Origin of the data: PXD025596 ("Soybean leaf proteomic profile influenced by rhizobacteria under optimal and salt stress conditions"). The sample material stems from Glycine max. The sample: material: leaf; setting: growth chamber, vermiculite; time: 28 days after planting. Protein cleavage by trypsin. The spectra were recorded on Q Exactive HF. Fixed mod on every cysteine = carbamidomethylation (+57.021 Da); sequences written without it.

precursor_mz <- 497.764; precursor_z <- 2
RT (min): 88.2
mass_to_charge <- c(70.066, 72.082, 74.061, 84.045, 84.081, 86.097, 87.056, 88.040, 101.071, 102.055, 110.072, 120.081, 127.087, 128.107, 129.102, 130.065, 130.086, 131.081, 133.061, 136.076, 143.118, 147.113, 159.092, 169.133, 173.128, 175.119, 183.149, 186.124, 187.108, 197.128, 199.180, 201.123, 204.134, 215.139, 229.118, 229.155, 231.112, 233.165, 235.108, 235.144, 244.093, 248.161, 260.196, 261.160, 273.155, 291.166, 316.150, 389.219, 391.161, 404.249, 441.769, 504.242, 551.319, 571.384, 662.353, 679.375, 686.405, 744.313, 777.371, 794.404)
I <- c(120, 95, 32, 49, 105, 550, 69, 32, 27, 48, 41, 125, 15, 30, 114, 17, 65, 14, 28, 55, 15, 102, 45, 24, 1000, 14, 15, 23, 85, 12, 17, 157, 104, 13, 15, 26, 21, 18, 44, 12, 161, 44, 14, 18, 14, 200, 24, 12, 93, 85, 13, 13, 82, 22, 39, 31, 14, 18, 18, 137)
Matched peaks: 147.113 = y1 +K, 204.134 = y2 +G, 291.166 = y3 +S, 404.249 = y4 +L, 551.319 = y5 +F, 679.375 = y6 +Q, 794.404 = y7 +D, 201.123 = b2 +SL, 316.150 = b3 +D, 129.102 = y1-H2O, 130.086 = y1-NH3, 186.124 = y2-H2O, 187.108 = y2-NH3, 273.155 = y3-H2O, 662.353 = y6-NH3, 777.371 = y7-NH3, 173.128 = a2, 229.118 = internal-LD, 233.165 = internal-FL-CO, 244.093 = internal-DQ, 261.160 = internal-FL, 389.219 = internal-QFL, 391.161 = internal-DQF, 504.242 = internal-LDQF, 84.045 = immonium Q-NH3, 84.081 = immonium K-NH3, 86.097 = immonium L/I, 88.040 = immonium D, 101.071 = immonium Q, 120.081 = immonium F
First choice: SLDQFLSGK (99%)
Molecular formula: C44H71N11O15; Matched intensity: 79%; Bonds covered: 7 of 8; Observed mass: 993.513 Da; Residues the ladder does not order: S1-L2